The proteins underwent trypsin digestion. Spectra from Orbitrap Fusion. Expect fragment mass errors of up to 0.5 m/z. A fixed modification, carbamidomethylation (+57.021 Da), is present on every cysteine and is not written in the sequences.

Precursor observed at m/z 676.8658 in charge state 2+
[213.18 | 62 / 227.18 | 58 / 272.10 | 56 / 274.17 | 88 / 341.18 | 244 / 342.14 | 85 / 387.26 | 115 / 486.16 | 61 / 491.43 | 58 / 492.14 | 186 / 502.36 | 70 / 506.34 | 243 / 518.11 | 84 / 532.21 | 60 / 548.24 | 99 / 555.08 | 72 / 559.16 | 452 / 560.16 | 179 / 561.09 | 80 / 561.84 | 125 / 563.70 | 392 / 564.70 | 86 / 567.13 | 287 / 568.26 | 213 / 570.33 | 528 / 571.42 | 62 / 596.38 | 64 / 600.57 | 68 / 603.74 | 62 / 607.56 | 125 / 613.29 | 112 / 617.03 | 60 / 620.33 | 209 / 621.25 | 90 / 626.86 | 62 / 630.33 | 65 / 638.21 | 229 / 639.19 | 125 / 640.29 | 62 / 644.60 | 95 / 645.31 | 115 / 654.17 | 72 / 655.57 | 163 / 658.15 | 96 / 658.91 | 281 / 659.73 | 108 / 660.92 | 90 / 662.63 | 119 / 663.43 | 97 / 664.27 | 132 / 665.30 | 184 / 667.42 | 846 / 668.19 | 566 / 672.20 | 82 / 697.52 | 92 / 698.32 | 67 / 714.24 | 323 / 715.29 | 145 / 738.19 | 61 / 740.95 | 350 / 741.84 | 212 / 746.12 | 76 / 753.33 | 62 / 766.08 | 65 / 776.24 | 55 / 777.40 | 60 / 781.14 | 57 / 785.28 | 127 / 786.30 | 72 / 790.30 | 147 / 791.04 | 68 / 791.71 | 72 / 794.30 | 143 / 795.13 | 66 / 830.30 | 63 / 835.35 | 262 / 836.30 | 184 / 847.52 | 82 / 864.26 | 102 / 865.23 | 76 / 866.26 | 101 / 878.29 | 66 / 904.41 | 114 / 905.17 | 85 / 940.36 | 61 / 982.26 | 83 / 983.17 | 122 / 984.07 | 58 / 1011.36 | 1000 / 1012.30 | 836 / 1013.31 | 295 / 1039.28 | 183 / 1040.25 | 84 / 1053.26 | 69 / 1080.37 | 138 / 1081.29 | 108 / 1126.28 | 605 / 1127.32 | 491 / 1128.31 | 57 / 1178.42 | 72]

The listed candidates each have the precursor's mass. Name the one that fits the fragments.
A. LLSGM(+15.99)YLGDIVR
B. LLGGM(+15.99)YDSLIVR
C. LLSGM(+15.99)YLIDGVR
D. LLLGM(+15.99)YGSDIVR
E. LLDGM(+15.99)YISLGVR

Choose A, LLSGM(+15.99)YLGDIVR. b and y ions matched: 16 for A, 12 for B, 14 for C, 9 for D and 10 for E.

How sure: confident
What each peak is:
mz,ion
667.42,precursor-18^2+
1126.28,y10
1127.32,y10 13C
559.16,y5
563.70,y10^2+
835.35,y7
620.33,y11^2+
1039.28,y9
560.16,y5 13C
794.30,b7
387.26,y3
274.17,y2
518.11,b5
1040.25,y9 13C
982.26,y8
672.20,y6
1178.42,b11
654.17,y6-18
795.13,b7 13C
227.18,b2
776.24,b7-18